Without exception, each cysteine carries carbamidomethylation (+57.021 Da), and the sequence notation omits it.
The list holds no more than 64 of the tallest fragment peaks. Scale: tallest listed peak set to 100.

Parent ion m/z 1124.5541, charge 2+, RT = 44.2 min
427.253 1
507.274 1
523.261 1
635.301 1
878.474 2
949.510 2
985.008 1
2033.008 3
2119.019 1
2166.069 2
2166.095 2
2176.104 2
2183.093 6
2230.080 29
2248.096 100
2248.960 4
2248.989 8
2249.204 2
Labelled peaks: 2033.008: y18 | 523.261: b5 | 878.474: b8 | 949.510: b9 | 2248.096: parent
Proposed sequence: QSHGLELIASENFVSENVM[Oxidation]K
Match confidence: about even
Observed mass: 2247.094 Da

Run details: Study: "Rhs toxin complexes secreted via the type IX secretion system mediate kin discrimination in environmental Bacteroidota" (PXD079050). The sample was prepared from Chryseobacterium nematophagum. Sample conditions: material: culture supernatant (secreted proteins); time: overnight culture; extract: TCA precipitation. Proteins were digested with trypsin. Measured on timsTOF HT.